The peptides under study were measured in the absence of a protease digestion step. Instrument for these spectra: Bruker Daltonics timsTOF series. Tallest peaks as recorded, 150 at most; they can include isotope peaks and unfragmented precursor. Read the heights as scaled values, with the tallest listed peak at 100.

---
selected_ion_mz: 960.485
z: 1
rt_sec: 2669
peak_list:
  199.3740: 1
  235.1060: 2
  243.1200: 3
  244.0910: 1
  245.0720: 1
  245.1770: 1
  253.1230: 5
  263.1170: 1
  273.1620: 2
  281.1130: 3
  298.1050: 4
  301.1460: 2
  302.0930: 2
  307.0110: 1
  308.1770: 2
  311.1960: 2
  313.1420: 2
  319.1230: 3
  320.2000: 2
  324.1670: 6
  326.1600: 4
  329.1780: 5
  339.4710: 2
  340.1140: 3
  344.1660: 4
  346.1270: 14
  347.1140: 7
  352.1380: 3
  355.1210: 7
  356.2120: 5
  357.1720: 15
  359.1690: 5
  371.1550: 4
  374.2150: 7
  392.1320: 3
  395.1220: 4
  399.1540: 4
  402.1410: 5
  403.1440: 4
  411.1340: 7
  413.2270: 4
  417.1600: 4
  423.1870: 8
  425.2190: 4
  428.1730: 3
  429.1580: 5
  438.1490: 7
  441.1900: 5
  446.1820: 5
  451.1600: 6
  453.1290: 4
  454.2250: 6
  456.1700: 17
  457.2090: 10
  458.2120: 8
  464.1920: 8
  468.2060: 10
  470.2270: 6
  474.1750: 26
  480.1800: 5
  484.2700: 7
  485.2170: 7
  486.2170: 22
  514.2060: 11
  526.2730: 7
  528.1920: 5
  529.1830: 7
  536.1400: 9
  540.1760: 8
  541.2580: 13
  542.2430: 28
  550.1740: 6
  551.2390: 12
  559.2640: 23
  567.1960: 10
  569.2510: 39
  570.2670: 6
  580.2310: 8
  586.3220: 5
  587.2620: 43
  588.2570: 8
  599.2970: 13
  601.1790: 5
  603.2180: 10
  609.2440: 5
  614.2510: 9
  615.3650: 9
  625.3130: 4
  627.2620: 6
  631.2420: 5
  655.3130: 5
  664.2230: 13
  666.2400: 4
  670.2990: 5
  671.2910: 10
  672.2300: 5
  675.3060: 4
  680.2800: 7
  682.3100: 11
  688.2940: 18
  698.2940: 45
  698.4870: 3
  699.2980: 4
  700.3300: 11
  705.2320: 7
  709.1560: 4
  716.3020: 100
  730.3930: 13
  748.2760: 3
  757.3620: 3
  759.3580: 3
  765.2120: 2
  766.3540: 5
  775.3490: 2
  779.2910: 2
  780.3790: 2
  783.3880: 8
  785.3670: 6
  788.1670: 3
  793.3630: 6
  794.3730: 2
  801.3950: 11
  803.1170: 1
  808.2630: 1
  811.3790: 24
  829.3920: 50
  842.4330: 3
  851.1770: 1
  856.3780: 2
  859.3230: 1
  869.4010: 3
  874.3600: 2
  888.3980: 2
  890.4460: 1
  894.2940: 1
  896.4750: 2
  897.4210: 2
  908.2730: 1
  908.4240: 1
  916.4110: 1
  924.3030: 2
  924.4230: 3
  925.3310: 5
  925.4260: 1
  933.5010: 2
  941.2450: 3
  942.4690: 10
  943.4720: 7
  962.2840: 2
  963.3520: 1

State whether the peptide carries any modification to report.
None to report.

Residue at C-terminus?
Leucine or isoleucine, i.e. L/I.

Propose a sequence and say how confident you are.
TEDAGLELL, very high

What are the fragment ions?
* 716.3020 = b7
* 829.3920 = b8
* 698.2940 = b7-H2O
* 587.2620 = b6
* 569.2510 = b6-H2O
* 474.1750 = b5
* 811.3790 = b8-H2O
* 559.2640 = a6
* 456.1700 = b5-H2O
* 357.1720 = internal DAGL
* 346.1270 = b3
* 730.3930 = y7
* 801.3950 = a8
* 942.4690 = p-H2O
* 615.3650 = y6
* 588.2570 = b6 isotope
* 374.2150 = y3
* 943.4720 = p-H2O isotope
* 446.1820 = a5
* 356.2120 = y3-H2O
* 399.1540 = b4-H2O
* 417.1600 = b4
* 699.2980 = b7-H2O isotope
* 245.1770 = y2
* 244.0910 = internal DAG

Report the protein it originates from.
Transmembrane and coiled-coil domain-containing protein 6 (TMCO6, Q96DC7), residues 299 to 307.

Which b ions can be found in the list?
b3, b4, b5, b6, b7 and b8.